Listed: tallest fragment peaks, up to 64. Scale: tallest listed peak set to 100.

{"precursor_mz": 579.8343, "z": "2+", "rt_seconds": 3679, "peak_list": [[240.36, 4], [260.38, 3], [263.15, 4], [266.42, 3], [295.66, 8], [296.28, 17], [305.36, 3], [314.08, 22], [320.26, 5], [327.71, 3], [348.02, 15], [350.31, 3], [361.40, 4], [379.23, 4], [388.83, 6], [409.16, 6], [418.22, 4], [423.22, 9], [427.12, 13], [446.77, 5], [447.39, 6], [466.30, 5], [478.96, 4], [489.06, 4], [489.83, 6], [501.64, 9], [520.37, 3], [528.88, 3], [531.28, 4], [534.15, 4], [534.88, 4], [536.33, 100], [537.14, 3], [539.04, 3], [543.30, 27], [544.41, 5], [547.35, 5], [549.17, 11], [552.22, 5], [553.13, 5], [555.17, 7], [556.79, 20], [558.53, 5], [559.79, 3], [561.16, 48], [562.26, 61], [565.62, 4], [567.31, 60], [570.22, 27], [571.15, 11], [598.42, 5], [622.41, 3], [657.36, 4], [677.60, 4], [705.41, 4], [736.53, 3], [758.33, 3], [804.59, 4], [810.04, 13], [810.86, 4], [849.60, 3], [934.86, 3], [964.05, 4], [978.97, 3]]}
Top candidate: HGDIITIIDR[Label:13C(6)] 90%
Modifications: a heavy SILAC label on R10
Monoisotopic mass: 1157.6500 Da
Precursor mass error: +3.5 ppm
Intensity explained: 21%
Cleavages seen: 5 of 9
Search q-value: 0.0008
Ion assignments:
| m/z | ion |
|---|---|
| 296.28 | y2+ |
| 409.16 | y3+ |
| 423.22 | b4+ |
| 536.33 | b5+ |
| 537.14 | b5+ M+1 |
| 736.53 | y6+ |
| 849.60 | y7+ |

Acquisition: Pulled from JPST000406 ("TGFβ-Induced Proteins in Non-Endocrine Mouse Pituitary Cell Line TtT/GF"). Source organism: Mus musculus. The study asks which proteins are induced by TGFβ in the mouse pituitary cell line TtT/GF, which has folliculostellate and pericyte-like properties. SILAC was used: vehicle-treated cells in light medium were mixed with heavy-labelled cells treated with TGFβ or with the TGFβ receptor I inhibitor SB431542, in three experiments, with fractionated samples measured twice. Digest: trypsin. The mass spectrometer was LTQ Orbitrap. Fragment tolerance: 0.5 m/z.